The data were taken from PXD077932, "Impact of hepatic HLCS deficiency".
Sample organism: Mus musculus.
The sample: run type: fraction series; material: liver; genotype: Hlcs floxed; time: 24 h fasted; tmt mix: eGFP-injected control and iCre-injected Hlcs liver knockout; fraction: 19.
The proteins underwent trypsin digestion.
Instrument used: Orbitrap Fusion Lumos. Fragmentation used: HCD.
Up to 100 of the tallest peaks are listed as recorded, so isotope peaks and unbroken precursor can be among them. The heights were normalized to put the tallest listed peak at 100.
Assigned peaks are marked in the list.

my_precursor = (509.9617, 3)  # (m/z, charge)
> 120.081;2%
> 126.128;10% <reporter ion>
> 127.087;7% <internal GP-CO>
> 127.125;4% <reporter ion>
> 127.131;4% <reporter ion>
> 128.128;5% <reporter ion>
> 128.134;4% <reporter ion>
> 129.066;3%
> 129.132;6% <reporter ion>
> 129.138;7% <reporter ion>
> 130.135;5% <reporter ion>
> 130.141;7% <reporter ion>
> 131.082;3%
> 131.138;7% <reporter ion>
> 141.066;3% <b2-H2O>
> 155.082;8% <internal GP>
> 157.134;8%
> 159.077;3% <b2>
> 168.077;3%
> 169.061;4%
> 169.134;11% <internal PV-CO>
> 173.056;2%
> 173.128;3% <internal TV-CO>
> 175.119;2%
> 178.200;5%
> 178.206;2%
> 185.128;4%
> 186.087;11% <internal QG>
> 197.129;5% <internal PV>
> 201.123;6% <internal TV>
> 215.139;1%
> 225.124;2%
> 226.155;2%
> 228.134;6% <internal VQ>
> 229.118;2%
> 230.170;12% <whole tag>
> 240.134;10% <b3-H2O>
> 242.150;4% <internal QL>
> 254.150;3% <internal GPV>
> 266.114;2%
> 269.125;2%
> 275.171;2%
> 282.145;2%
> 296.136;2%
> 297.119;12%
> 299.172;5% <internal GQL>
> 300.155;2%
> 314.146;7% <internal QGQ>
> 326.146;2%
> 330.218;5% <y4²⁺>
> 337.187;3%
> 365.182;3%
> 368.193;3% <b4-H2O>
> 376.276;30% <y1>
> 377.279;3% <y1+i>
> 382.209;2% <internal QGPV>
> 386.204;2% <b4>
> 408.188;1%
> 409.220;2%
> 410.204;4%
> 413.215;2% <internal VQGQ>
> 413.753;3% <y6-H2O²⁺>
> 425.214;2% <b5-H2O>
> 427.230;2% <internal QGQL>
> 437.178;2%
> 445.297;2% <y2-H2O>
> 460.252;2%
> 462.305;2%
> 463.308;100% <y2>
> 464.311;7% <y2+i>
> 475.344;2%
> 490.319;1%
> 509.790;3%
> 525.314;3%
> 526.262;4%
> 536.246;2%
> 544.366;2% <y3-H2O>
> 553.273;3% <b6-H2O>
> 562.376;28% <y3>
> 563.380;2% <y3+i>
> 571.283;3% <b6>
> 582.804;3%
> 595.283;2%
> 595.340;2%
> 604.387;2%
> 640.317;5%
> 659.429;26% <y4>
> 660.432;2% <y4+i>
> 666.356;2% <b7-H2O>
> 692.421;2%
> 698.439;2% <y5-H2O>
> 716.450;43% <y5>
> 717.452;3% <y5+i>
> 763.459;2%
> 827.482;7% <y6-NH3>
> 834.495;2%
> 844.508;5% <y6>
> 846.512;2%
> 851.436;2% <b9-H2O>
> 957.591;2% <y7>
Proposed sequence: GTVQGQLQGPVSK[TMT6plex]
Est. probability: 99%
PTMs: a TMT 6/10/11-plex tag on K13
Formula: C63[13C]4H115N18[15N]O21
Precursor mass error: +0.9 ppm
Backbone bonds with an ion: 9 of 12
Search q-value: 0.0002
Source protein: Acylphosphatase-1 (Acyp1, P56376)
Residues: 46-58
Organism: Mus musculus
Measured neutral mass: 1526.863 Da